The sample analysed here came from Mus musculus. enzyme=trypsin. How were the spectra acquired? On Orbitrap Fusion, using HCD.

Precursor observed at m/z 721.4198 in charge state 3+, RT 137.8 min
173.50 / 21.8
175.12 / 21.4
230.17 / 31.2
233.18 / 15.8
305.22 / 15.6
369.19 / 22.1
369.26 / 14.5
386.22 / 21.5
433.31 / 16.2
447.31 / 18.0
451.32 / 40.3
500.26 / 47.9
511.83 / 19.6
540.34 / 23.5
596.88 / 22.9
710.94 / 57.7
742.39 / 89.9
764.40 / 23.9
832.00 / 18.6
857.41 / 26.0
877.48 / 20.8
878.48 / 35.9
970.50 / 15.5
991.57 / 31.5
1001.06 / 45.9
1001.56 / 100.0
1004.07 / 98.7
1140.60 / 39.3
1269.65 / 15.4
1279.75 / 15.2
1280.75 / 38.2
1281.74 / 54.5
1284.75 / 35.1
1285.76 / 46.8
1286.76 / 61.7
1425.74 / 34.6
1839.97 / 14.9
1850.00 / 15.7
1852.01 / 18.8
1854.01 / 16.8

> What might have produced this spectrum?
[TMTpro]-K[TMTpro]GVEGLIDIENPNR, probability 99%

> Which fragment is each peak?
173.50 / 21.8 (n/a)
175.12 / 21.4 (y1)
230.17 / 31.2 (n/a)
233.18 / 15.8 (n/a)
305.22 / 15.6 (cleaved tag)
369.19 / 22.1 (y3-17)
369.26 / 14.5 (b1^2+)
386.22 / 21.5 (y3)
433.31 / 16.2 (n/a)
447.31 / 18.0 (b3^2+)
451.32 / 40.3 (n/a)
500.26 / 47.9 (y4)
511.83 / 19.6 (b4^2+)
540.34 / 23.5 (b5^2+)
596.88 / 22.9 (b6^2+)
710.94 / 57.7 (b8^2+)
742.39 / 89.9 (y6)
764.40 / 23.9 (n/a)
832.00 / 18.6 (b10^2+)
857.41 / 26.0 (y7)
877.48 / 20.8 (n/a)
878.48 / 35.9 (n/a)
970.50 / 15.5 (y8)
991.57 / 31.5 (n/a)
1001.06 / 45.9 (n/a)
1001.56 / 100.0 (n/a)
1004.07 / 98.7 (n/a)
1140.60 / 39.3 (y10)
1269.65 / 15.4 (y11)
1279.75 / 15.2 (n/a)
1280.75 / 38.2 (n/a)
1281.74 / 54.5 (n/a)
1284.75 / 35.1 (n/a)
1285.76 / 46.8 (n/a)
1286.76 / 61.7 (n/a)
1425.74 / 34.6 (y13)
1839.97 / 14.9 (n/a)
1850.00 / 15.7 (n/a)
1852.01 / 18.8 (n/a)
1854.01 / 16.8 (n/a)

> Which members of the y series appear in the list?
y1, y3, y4, y6, y7, y8, y10, y11 and y13.

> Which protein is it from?
28 kDa heat- and acid-stable phosphoprotein (Pdap1, Q3UHX2), residues 75 to 88.